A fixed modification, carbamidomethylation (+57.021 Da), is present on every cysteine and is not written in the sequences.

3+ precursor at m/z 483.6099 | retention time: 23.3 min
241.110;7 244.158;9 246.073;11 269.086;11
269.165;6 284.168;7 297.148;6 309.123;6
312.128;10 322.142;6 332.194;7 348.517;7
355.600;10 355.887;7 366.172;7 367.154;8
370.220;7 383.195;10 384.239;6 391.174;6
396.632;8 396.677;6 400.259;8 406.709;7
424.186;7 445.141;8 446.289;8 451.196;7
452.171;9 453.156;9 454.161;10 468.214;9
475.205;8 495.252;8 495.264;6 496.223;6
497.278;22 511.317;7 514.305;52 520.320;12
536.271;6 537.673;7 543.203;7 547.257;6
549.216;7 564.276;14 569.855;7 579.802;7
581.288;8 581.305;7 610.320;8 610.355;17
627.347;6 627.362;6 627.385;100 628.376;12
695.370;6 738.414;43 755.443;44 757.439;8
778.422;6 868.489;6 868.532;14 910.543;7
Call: NNT[-18.0106]VGLIQLNRPK
Estimated probability: 80%
Precursor neutral mass: 1447.808 Da
Matched peaks:
241.110;7 [none] 244.158;9 [none] 246.073;11 [none] 269.086;11 [none]
269.165;6 [none] 284.168;7 [none] 297.148;6 [none] 309.123;6 [none]
312.128;10 [b3+] 322.142;6 [none] 332.194;7 [none] 348.517;7 [none]
355.600;10 [none] 355.887;7 [none] 366.172;7 [none] 367.154;8 [none]
370.220;7 [none] 383.195;10 [none] 384.239;6 [none] 391.174;6 [none]
396.632;8 [none] 396.677;6 [none] 400.259;8 [y3+] 406.709;7 [none]
424.186;7 [none] 445.141;8 [none] 446.289;8 [none] 451.196;7 [b5-NH3+]
452.171;9 [none] 453.156;9 [none] 454.161;10 [none] 468.214;9 [b5+]
475.205;8 [none] 495.252;8 [none] 495.264;6 [none] 496.223;6 [none]
497.278;22 [y4-NH3+] 511.317;7 [y9-NH3++] 514.305;52 [y4+] 520.320;12 [none]
536.271;6 [none] 537.673;7 [none] 543.203;7 [none] 547.257;6 [none]
549.216;7 [none] 564.276;14 [b6-NH3+] 569.855;7 [none] 579.802;7 [none]
581.288;8 [none] 581.305;7 [b6+] 610.320;8 [none] 610.355;17 [y5-NH3+]
627.347;6 [none] 627.362;6 [none] 627.385;100 [y5+] 628.376;12 [none]
695.370;6 [none] 738.414;43 [y6-NH3+] 755.443;44 [y6+] 757.439;8 [none]
778.422;6 [none] 868.489;6 [none] 868.532;14 [y7+] 910.543;7 [none]

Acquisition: Digestion enzyme: trypsin. The instrument in this experiment was timsTOF Pro.